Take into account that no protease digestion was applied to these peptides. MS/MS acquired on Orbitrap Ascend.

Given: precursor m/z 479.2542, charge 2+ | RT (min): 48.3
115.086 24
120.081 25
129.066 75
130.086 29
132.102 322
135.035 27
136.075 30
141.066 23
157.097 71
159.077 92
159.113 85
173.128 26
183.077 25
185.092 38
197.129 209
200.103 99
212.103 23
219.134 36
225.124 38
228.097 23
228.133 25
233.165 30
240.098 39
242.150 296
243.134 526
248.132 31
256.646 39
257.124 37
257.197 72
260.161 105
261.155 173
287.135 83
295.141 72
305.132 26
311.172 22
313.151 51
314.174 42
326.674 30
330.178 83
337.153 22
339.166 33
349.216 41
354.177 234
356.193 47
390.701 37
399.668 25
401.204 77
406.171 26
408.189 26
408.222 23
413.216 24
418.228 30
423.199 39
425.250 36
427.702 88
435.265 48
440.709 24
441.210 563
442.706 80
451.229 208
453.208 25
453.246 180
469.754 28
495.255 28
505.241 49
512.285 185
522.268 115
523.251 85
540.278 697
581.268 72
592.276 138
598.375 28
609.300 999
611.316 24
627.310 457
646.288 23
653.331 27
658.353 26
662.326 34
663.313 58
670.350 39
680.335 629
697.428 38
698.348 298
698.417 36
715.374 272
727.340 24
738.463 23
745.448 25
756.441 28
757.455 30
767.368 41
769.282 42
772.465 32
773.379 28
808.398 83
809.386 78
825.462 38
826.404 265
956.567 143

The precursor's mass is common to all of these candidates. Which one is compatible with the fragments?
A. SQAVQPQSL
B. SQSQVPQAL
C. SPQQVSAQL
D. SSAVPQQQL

Option: C; peptide: SPQQVSAQL. Matched b and y ions per candidate: 5 for A, 3 for B, 10 for C and 4 for D.

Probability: 0.98
Fragment ions:
132.10: y1
141.07: int SA-H2O
157.10: a2
159.08: int SA
185.09: b2
200.10: int AQ
228.13: int QV
242.15: y2-H2O
243.13: y2-NH3
257.12: int QQ
260.16: y2
287.14: int SAQ
295.14: b3-H2O
313.15: b3
314.17: y3-NH3
354.18: int PQQ
356.19: int QQV
401.20: y4-NH3
413.22: a4
418.23: y4
423.20: b4-H2O
441.21: b4
453.25: int PQQV
512.29: a5
522.27: b5-H2O
523.25: b5-NH3
540.28: b5
609.30: b6-H2O
611.32: int PQQVSA
627.31: b6
670.35: a7
680.34: b7-H2O
698.35: b7
808.40: b8-H2O
809.39: b8-NH3
826.40: b8